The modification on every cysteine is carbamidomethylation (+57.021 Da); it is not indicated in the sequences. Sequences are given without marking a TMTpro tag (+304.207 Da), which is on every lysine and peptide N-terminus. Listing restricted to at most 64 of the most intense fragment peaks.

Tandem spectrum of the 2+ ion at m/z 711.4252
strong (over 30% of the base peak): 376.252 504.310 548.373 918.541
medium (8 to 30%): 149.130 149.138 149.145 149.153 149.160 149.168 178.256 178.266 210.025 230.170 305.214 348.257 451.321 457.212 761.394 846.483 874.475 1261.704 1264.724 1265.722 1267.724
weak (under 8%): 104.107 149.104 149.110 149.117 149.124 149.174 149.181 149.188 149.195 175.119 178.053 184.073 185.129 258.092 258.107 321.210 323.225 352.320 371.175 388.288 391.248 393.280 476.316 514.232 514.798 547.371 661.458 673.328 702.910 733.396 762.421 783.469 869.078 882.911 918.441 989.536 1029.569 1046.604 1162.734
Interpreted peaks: 258.09 [int. PC] | 305.21 [whole tag] | 348.26 [a1] | 371.18 [int. PCI] | 376.25 [b1] | 451.32 [y1] | 476.32 [a2] | 504.31 [b2] | 548.37 [y2] | 661.46 [y3] | 702.91 [parent-17(2+)] | 733.40 [a4] | 761.39 [b4] | 846.48 [a5] | 874.48 [b5] | 918.54 [y5] | 1029.57 [y6-17] | 1046.60 [y6]
ID: AQPCIPK
ID confidence: 0.95
Modifications: only the fixed ones
Chemical formula: C51[13C]14H110N12[15N]4O16S
Mass error: +0.1 ppm
Bond coverage: 5 of 6
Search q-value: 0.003
Protein: Lysosomal acid glucosylceramidase (Gba1, P17439)
Taxon: Mus musculus
Neutral mass: 1420.836 Da
Peptide ends: one end was not made by the enzyme
Residues the ladder does not order: P3-C4

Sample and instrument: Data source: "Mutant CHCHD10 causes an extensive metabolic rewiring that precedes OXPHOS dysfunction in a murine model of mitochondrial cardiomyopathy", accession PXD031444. The biological source of the sample is Mus musculus. Recorded for this sample: material: heart. Digestion protease: trypsin. Fragmentation by HCD; spectra measured on Orbitrap Fusion Lumos.